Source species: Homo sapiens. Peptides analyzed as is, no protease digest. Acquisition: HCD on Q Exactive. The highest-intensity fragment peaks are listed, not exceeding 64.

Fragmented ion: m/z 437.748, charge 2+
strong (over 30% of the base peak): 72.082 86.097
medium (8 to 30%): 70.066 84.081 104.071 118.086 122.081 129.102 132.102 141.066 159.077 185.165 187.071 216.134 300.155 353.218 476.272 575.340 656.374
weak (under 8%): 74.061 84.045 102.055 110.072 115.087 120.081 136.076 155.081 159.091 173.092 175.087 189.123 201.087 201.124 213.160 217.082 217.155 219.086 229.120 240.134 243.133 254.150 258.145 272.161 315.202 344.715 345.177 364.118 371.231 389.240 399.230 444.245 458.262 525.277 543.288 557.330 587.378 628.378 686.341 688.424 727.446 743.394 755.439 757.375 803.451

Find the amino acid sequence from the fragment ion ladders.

Precursor m/z = 437.748, charge = 2+, neutral mass = 873.481 Da.

y series, C-terminal residue first, counted from water plus a proton (19.018):
y1 132.102: +113.084 = L/I
y3 389.240: +257.138 = a gap consistent with E + K, or R + T
y4 476.272: +87.032 = S
y5 575.340: +99.068 = V
y6 688.424: +113.084 = L/I
y7 803.451: +115.027 = D
Delta (MH+ - last y): 71.04 = A

b ladder from the N-terminus, baseline proton = 1.007:
b? 187.071: +186.064 = a gap consistent with W, or A + D, or E + G
b? 300.155: +113.084 = L/I
b? 743.394: +443.239 = a gap, left open
The whole peptide (MH+ - H2O) lies 113.08 above the last b ion, matching L/I

Partial sequence: ADLVS[gap 257.138]L. Mass does not tell L from I, so L stands for either.

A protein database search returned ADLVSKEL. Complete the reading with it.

KE accounts for the 257.138 gap (calc. 257.138).
Peptide mass: 873.481 Da (calculated).

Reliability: firm, 99%
Fragment annotation: immonium V = 72.082, immonium E-H2O = 84.045, immonium K-NH3 = 84.081, immonium L/I = 86.097, immonium E = 102.055, y1 = 132.102, a2 = 159.077, LV-CO internal = 185.165, b2 = 187.071, DL-CO internal = 201.124, LV internal = 213.160, SK internal = 216.134, DL internal = 229.120, KE-H2O internal = 240.134, y2-H2O = 243.133, KE internal = 258.145, a3 = 272.161, b3 = 300.155, VSK internal = 315.202, y6++ = 344.715, SKE internal = 345.177, y3-H2O = 371.231, y3 = 389.240, VSKE internal = 444.245, y4-H2O = 458.262, y4 = 476.272, y5-H2O = 557.330, y5 = 575.340, y6 = 688.424, b7 = 743.394, y7 = 803.451